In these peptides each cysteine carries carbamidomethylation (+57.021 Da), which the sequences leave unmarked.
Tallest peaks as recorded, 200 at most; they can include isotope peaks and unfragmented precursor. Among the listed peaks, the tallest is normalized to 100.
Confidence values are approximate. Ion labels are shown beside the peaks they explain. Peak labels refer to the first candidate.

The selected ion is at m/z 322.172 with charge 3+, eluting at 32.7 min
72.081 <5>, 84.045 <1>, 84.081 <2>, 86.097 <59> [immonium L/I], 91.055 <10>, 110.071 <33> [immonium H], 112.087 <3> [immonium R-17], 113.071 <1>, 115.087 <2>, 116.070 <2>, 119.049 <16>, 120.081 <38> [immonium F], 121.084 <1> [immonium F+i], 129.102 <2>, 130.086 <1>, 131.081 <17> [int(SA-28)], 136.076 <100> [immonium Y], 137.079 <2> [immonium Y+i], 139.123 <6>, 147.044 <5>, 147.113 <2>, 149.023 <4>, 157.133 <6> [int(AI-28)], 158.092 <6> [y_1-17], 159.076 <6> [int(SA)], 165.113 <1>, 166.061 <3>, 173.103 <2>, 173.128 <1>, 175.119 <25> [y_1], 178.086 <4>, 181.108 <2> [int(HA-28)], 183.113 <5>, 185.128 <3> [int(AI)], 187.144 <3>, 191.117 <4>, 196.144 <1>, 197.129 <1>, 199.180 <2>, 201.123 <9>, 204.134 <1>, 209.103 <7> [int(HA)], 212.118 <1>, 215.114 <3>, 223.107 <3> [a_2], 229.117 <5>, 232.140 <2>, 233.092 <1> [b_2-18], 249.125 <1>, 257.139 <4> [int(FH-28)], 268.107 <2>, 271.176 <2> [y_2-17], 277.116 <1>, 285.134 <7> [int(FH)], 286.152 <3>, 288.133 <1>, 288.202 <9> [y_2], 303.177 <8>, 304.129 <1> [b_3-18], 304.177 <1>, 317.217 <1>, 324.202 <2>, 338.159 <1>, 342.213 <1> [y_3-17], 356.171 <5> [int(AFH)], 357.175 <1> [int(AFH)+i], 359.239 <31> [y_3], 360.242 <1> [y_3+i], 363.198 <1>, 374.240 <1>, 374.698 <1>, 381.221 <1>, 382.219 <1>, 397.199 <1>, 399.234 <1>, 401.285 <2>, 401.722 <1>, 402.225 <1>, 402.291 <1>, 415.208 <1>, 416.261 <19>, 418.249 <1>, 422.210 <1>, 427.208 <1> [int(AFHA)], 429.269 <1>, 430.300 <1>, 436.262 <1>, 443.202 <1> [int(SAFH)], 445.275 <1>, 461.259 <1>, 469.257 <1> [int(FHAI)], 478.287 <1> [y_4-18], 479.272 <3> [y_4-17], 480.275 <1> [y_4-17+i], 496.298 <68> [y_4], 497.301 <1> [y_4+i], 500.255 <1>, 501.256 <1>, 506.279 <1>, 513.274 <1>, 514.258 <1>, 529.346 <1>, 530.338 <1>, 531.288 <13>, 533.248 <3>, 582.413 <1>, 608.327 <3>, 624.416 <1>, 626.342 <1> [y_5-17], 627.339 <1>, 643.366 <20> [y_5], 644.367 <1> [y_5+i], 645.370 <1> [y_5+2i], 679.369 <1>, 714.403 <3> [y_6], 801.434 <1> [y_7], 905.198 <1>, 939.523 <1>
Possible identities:
- YSAFHAIR (confident)
Modifications: none
Share of listed intensity explained: 72%
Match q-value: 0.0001
Order taken from the database: none

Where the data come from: Source species: Schistosoma mansoni. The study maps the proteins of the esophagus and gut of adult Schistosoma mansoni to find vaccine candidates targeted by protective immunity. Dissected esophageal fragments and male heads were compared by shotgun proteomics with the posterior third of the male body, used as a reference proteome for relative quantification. The protease here was trypsin.